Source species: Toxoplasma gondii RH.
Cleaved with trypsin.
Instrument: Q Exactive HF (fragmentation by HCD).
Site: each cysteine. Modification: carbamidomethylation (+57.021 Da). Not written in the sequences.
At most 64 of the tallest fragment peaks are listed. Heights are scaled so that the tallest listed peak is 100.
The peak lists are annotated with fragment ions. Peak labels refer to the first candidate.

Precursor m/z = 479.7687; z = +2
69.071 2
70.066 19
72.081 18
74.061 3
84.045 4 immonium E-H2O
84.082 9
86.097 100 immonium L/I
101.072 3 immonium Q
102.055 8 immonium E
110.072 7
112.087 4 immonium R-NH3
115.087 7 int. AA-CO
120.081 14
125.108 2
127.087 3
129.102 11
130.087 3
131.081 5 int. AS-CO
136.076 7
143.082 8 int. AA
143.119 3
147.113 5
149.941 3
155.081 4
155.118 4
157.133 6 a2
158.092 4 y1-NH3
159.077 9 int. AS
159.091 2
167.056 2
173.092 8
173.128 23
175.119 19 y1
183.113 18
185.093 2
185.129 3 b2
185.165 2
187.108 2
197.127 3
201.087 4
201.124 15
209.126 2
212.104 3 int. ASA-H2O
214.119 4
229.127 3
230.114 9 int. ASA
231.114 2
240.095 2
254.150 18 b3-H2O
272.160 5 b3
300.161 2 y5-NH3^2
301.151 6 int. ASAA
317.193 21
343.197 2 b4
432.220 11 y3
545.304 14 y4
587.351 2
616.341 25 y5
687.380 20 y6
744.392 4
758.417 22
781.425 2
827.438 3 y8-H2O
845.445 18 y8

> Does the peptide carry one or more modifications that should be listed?
None.

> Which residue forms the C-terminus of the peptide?
Arginine (R).

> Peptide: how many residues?
Residues: 9.

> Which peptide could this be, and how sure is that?
LASAALEQR, 0.99

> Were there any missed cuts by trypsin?
No site was missed.